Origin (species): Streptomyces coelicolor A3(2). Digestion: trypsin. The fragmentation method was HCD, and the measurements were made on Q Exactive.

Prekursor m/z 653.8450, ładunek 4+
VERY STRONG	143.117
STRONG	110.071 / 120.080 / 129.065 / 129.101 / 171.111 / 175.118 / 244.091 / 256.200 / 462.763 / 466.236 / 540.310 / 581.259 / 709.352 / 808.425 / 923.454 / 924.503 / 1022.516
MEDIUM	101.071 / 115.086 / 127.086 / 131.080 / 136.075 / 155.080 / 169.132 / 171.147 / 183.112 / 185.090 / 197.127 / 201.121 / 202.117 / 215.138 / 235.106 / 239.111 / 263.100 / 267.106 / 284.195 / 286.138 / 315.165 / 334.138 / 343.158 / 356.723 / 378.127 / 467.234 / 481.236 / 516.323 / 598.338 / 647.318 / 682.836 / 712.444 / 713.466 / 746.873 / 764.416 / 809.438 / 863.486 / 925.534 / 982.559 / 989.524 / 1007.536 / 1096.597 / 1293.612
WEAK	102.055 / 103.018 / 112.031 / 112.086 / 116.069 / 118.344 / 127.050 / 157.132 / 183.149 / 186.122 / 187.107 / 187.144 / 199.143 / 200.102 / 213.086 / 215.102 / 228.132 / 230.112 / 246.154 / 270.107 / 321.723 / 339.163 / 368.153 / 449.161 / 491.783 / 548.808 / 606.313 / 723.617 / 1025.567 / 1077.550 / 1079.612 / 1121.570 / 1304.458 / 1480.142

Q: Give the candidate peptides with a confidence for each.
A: (cam)-IILTHEVSGLGAAGDVVDVKDGYAR 90%

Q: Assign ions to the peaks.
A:
101.071 GA-28 internal
102.055 imm E
110.071 imm H
112.086 imm R-17
129.065 GA internal
136.075 imm Y
143.117 a1
171.111 b1
171.147 VV-28 internal
175.118 y1
187.107 VS internal
187.144 LT-28 internal
197.127 LT-18 internal
199.143 VV internal
200.102 GAA internal
215.102 DV internal
215.138 LT internal
228.132 GLG internal
235.106 YA internal
239.111 TH internal
244.091 AGD internal
246.154 y2
256.200 a2
267.106 HE internal
284.195 b2
315.165 SGLG internal
343.158 AGDV internal
368.153 THE internal
466.236 y4
481.236 LTHE internal
581.259 y5
647.318 y12^2
682.836 y13^2
709.352 y6
746.873 y15^2
764.416 b6
808.425 y7
863.486 b7
923.454 y8
989.524 b9-18
1007.536 b9
1022.516 y9
1121.570 y10
1293.612 y12